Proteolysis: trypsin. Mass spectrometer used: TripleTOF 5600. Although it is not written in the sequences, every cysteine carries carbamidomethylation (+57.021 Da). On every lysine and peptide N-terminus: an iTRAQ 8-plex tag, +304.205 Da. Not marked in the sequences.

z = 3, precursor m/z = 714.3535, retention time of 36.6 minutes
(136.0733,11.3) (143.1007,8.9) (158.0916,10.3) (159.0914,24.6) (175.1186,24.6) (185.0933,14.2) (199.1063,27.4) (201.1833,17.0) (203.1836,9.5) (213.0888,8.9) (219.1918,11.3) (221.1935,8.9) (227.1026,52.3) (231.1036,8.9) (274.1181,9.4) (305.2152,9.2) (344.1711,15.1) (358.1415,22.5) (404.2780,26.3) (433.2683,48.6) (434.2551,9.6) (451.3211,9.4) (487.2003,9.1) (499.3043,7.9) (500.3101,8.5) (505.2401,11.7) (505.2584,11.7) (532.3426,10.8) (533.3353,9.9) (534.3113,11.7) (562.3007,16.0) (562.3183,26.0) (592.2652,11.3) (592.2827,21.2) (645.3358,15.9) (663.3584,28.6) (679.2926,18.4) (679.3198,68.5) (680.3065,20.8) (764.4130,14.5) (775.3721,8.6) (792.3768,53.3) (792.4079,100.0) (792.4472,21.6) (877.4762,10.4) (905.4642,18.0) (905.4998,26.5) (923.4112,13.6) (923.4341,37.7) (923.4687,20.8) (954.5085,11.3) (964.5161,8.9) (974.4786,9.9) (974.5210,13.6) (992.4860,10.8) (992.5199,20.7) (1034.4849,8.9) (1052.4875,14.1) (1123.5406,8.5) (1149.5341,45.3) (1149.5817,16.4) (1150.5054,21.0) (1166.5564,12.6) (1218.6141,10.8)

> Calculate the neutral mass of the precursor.
2140.039 Da. Working: subtract the proton mass 1.00728 from the m/z, then multiply by 3.

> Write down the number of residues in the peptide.
Length: 16 residues.

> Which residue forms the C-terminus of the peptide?
R, that is, arginine.

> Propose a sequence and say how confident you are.
QETELSPEMISSGSWR (confidence 99%)

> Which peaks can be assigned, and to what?
175.1186: y1 | 505.2584: y4 | 592.2827: y5 | 679.3198: y6 | 923.4341: y8 | 1052.4875: y9 | 1149.5341: y10 | 433.2683: b1 | 562.3183: b2 | 663.3584: b3 | 792.4079: b4 | 905.4998: b5 | 992.5199: b6 | 1218.6141: b8 | 158.0916: y1-NH3 | 344.1711: y2-NH3 | 1034.4849: y9-H2O | 775.3721: b4-NH3 | 974.5210: b6-H2O | 534.3113: a2 | 764.4130: a4 | 185.0933: internal SP | 199.1063: internal PE-CO | 227.1026: internal PE | 274.1181: internal SW | 358.1415: internal PEM | 159.0914: imm W | 305.2152: intact tag

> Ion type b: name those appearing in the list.
b1, b2, b3, b4, b5, b6 and b8.

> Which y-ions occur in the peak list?
y1, y4, y5, y6, y8, y9 and y10.

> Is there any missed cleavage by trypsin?
Missed sites: 0.